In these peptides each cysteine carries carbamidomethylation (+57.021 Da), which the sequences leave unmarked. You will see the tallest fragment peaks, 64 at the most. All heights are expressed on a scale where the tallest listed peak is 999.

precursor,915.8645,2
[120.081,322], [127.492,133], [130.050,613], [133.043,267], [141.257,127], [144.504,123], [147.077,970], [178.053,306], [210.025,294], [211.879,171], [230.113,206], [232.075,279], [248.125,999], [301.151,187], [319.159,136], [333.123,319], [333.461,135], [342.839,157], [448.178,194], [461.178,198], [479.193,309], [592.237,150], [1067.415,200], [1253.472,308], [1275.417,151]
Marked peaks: 248.125 is y2+, 147.077 is y1+, 130.050 is y1-NH3+, 120.081 is Imm-F, 333.123 is internal-CAT, 479.193 is y4+, 1253.472 is b13+, 232.075 is internal-CA, 133.043 is Imm-C(cam), 230.113 is y2-H2O+, 1067.415 is b11+, 461.178 is y4-H2O+, 448.178 is b5+, 301.151 is y3-H2O+, 592.237 is b7+, 319.159 is y3+
Best match: DGFGASGSCEVDAVCATQ
Estimated probability: 90%
Molecular formula: C72H111N21O31S2; Calculated monoisotopic mass: 1829.7196 Da; Precursor mass error: -2.8 ppm; Explained intensity: 78%; Bonds covered: 8 of 17; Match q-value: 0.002; Observed mass: 1829.714 Da; Termini: one end was not made by the enzyme; Residues the ladder does not order: D1-A5, S6-G7, S8-V11, D12-A13

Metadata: Digestion enzyme: trypsin. The fragmentation method was HCD, and the measurements were made on Q Exactive.